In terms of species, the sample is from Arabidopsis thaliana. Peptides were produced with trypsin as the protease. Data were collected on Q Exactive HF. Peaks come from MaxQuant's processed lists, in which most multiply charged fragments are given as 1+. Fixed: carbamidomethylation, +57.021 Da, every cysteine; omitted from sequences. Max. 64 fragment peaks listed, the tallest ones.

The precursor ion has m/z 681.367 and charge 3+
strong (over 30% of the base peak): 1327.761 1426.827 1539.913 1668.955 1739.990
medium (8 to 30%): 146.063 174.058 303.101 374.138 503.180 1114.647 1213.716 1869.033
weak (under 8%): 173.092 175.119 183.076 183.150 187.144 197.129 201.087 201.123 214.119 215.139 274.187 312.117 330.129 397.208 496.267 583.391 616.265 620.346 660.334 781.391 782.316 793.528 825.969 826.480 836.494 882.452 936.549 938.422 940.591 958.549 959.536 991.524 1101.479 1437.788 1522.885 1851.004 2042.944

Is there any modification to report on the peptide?
Yes, as follows: acetylation on the N-terminus.

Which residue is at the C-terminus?
Residue: arginine (R).

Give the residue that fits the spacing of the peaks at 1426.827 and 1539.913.
The step is 113.086; leucine or isoleucine (L/I) has residue mass 113.084 and matches it.

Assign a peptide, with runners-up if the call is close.
- [Acetyl]-MEAEIVNVRPQLGFIQR (prob. 0.99)

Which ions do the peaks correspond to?
y12	1426.827
y13	1539.913
y14	1668.955
y15	1739.990
y11	1327.761
b2	303.101
y16	1869.033
b3	374.138
y9	1114.647
b4	503.180
b1	174.058
y10	1213.716
a1	146.063
y8	958.549
internal-EA	201.087
internal-EAE	330.129
y1	175.119
internal-EAE-H2O	312.117
internal-EA-CO	173.092
internal-EA-H2O	183.076
b5	616.265
y13-NH3	1522.885
y14-H2O²⁺	825.969
y5	620.346
internal-VN	214.119